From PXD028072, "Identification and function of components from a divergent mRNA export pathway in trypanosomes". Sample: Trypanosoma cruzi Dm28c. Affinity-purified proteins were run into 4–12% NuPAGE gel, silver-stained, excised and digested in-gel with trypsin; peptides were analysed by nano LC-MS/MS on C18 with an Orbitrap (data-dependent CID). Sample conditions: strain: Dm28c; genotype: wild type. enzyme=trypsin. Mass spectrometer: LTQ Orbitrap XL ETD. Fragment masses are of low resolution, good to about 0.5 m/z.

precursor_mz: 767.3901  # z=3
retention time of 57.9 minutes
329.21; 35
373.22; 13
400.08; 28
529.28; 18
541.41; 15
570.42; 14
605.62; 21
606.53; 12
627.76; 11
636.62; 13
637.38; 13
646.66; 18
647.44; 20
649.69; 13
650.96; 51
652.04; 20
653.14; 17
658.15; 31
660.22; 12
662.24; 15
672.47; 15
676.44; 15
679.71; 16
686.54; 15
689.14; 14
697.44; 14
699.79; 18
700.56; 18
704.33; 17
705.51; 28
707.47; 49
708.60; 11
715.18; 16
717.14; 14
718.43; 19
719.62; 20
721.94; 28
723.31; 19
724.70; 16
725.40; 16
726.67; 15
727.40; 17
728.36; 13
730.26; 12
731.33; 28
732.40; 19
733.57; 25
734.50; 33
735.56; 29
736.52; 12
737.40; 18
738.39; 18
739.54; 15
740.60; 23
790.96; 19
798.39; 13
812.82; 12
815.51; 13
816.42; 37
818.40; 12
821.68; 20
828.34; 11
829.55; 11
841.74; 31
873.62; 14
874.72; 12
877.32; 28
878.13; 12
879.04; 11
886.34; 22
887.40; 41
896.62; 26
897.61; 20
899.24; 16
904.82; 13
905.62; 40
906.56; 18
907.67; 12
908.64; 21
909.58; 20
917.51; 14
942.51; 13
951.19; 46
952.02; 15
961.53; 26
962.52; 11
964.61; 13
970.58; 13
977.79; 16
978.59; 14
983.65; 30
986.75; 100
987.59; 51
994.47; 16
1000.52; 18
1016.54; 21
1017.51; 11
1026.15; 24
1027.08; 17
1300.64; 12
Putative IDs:
1) AIAAGADTVM(+15.99)VGNILAGTEEAPGR | 0.98
Mods: oxidation on M10 | Explained intensity: 27% | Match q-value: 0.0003 | Source protein: GMP reductase (GMPR, V5BAV1) | Position in protein: 363-386 | Taxon: Trypanosoma cruzi | Precursor neutral mass: 2299.148 Da | Residues the ladder does not order: A1-D7, V9-M10, G12-I14, G17-T18, P22-R24
Identified fragments:
329.21  y3
400.08  y4
529.28  y5
570.42  b7
650.96  b14^2+
658.15  y6
707.47  b15^2+
815.51  y16^2+
816.42  y8
887.40  y9
917.51  b10
951.19  b20^2+
986.75  b21^2+
1000.52  y10
1016.54  b11
1017.51  b11 iso1
1300.64  b14